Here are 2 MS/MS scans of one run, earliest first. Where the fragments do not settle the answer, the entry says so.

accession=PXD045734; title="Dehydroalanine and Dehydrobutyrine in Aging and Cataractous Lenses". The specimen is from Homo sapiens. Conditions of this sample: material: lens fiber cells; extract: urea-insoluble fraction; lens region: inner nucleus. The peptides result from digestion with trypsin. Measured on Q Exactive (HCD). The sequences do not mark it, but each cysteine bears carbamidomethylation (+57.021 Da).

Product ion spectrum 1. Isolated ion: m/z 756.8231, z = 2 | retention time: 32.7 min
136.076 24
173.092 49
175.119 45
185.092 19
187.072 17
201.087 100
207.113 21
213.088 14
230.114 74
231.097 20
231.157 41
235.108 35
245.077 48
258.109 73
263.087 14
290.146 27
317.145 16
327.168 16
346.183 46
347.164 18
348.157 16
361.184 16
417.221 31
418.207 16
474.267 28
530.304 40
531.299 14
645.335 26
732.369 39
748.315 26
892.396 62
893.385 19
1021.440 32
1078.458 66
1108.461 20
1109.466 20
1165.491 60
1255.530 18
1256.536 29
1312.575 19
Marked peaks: -
Best hit: none found

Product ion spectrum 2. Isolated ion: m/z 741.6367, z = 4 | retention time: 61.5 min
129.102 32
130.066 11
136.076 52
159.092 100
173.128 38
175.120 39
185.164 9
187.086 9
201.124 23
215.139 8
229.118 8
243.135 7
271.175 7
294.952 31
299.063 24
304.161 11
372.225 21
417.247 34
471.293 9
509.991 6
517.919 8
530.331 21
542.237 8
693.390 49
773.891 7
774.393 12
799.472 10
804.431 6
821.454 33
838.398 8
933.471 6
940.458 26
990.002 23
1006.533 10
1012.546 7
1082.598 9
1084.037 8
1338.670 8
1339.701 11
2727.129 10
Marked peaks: y1 = 175.120; y2 = 304.161; y3 = 417.247; y4 = 530.331; y5 = 693.390; y6 = 821.454; y8 = 1006.533; y11 = 1338.670; y13 2+ = 773.891; y16 2+ = 940.458; y17 2+ = 990.002; b2 = 201.124; b3 = 372.225; b4 = 471.293; b8 = 799.472; y6-NH3 = 804.431; a2 = 173.128; internal-LE-CO = 215.139; internal-LE = 243.135; internal-K(carb)V = 271.175; Imm-Y = 136.076; Imm-W = 159.092; y13 2+ isotope = 774.393
Best hit: SLK(carb)VLSGAWVGFEHAGFQGQQYILER
Posterior probability: 90%
Alternatives: -
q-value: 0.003
Stretches of unproven order: S1-L2, L5-A8, G11-E13, H14-A15, G16-Q18, G19-Q20